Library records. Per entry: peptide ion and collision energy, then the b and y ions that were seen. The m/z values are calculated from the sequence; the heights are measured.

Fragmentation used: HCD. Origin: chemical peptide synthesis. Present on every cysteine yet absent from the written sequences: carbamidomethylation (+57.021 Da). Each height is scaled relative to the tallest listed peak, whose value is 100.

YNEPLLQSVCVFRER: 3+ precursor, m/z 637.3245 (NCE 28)
175.119[2.0] [y(1)]
278.114[23.0] [b(2)]
407.156[10.0] [b(3)]
526.769[6.0] [y(8)^2]
590.798[13.0] [y(9)^2]
647.340[13.0] [y(10)^2]
703.882[12.0] [y(11)^2]
752.409[100.0] [y(12)^2]
816.930[34.0] [y(13)^2]
866.430[2.0] [y(6)]
873.951[16.0] [y(14)^2]

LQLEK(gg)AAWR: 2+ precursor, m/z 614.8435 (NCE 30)
175.119[21.0] [y(1)]
242.150[58.0] [b(2)]
355.234[7.0] [b(3)]
361.198[11.0] [y(2)]
432.235[11.0] [y(3)]
437.730[4.0] [y(6)^2]
484.277[4.0] [b(4)]
494.272[21.0] [y(7)^2]
503.272[27.0] [y(4)]
745.410[24.0] [y(5)]
874.453[36.0] [y(6)]
987.537[100.0] [y(7)]
1115.596[4.0] [y(8)]

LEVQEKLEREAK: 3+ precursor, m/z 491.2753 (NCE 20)
147.113[2.0] [y(1)]
218.150[12.0] [y(2)]
243.134[33.0] [b(2)]
342.202[3.0] [b(3)]
437.261[5.0] [y(7)^2]
501.783[3.0] [y(8)^2]
565.812[18.0] [y(9)^2]
615.346[100.0] [y(10)^2]
627.838[30.0] [b(10)^2]
663.357[3.0] [b(11)^2]
679.867[38.0] [y(11)^2]

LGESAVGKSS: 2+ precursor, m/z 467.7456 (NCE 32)
106.050[14.0] [y(1)]
171.113[75.0] [b(2)]
193.082[17.0] [y(2)]
300.155[24.0] [b(3)]
321.177[26.0] [y(3)]
378.198[100.0] [y(4)]
387.187[9.0] [b(4)]
458.225[7.0] [b(5)]
477.267[54.0] [y(5)]
548.304[33.0] [y(6)]
557.293[4.0] [b(6)]
635.336[57.0] [y(7)]
764.378[22.0] [y(8)]
821.400[75.0] [y(9)]

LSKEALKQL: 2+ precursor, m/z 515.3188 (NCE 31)
132.102[91.4] [y(1)]
201.123[27.1] [b(2)]
260.160[25.7] [y(2)]
388.255[37.1] [y(3)]
415.261[65.7] [y(7)^2]
449.771[80.0] [b(8)^2]
458.261[61.4] [b(4)]
458.777[100.0] [y(8)^2]
529.298[35.7] [b(5)]
572.377[25.7] [y(5)]
642.382[47.1] [b(6)]
701.419[32.9] [y(6)]
770.477[34.3] [b(7)]
829.514[30.0] [y(7)]
898.536[27.1] [b(8)]

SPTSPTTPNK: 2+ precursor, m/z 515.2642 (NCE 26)
147.113[3.0] [y(1)]
185.092[30.0] [b(2)]
261.156[2.0] [y(2)]
286.140[13.0] [b(3)]
329.182[31.0] [y(6)^2]
358.208[26.0] [y(3)]
372.698[4.0] [y(7)^2]
373.172[21.0] [b(4)]
423.222[6.0] [y(8)^2]
459.256[6.0] [y(4)]
470.225[1.0] [b(5)]
471.748[57.0] [y(9)^2]
560.304[5.0] [y(5)]
571.272[2.0] [b(6)]
657.357[100.0] [y(6)]
672.320[7.0] [b(7)]
744.389[52.0] [y(7)]
845.436[64.0] [y(8)]
883.416[2.0] [b(9)]
942.489[2.0] [y(9)]

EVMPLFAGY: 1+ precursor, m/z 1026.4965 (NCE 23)
360.159[3.0] [b(3)]
457.208[8.0] [y(4)]
570.292[11.0] [y(5)]
667.345[100.0] [y(6)]
717.364[29.0] [b(6)]
788.401[40.0] [b(7)]
798.385[19.0] [y(7)]
845.423[12.0] [b(8)]